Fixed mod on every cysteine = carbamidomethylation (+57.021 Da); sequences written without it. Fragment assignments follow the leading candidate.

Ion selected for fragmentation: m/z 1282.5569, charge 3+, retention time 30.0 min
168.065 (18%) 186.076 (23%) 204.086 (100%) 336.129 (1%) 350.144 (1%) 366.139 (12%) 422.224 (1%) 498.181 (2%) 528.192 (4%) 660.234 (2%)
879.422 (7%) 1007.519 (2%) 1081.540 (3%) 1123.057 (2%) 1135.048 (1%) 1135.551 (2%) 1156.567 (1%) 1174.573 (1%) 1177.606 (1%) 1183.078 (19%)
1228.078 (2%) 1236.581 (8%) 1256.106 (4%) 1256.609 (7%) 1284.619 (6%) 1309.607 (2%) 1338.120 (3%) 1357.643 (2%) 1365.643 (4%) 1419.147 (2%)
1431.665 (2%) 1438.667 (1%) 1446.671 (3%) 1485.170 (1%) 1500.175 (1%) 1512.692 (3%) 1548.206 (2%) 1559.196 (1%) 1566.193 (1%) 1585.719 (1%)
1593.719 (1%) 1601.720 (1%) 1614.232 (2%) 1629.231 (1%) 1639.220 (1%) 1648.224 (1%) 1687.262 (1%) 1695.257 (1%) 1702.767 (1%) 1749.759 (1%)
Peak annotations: none made
ID: unidentified
Precursor neutral mass: 3844.649 Da

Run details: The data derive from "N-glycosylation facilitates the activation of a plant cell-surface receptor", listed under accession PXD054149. The sample analysed here came from Arabidopsis thaliana. Conditions of this sample: material: seedlings, MIK2-HA gel band; genotype: 35S::MIK2-HA overexpression; time: 2 weeks; medium: 1/2 MS plates; extract: anti-HA immunoprecipitation, in-gel trypsin digest. For digestion, trypsin was used. The measurements used Orbitrap Fusion Lumos as the mass spectrometer and HCD for fragmentation.